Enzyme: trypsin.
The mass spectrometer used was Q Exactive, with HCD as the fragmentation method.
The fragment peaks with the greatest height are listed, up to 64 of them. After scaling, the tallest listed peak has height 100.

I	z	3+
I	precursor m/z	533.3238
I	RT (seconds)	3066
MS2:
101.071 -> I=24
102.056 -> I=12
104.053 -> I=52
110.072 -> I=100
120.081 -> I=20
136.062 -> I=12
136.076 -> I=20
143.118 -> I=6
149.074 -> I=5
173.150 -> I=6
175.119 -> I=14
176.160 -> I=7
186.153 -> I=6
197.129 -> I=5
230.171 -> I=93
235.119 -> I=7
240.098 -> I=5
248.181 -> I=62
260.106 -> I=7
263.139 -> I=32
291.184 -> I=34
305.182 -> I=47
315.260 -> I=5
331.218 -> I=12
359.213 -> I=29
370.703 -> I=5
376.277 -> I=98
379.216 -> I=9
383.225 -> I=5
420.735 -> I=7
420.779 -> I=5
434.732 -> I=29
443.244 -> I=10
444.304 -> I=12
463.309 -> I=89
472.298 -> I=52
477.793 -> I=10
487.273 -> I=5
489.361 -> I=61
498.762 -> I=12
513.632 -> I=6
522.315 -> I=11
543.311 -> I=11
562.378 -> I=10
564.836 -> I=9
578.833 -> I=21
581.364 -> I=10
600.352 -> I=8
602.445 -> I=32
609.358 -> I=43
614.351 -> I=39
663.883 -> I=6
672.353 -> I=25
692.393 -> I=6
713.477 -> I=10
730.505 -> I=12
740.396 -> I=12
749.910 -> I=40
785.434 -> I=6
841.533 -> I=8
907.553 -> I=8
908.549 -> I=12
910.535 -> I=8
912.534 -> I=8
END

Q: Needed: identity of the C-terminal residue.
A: Lysine [K].

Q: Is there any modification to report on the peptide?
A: Yes. To report: a TMT 6/10/11-plex tag on the N-terminus and a TMT 6/10/11-plex tag on K9.

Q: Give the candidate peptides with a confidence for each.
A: [TMT6plex]-EIHMQQLLK[TMT6plex] (0.99)

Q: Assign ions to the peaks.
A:
* 376.277 = y1
* 489.361 = y2
* 602.445 = y3
* 730.505 = y4
* 359.213 = b1
* 472.298 = b2
* 609.358 = b3
* 305.182 = b3++
* 740.396 = b4
* 370.703 = b4++
* 434.732 = b5++
* 498.762 = b6++
* 713.477 = y4-NH3
* 841.533 = y5-NH3
* 331.218 = a1
* 444.304 = a2
* 581.364 = a3
* 260.106 = int(MQ)
* 101.071 = Q immonium
* 102.056 = E immonium
* 104.053 = M immonium
* 110.072 = H immonium
* 230.171 = tag ion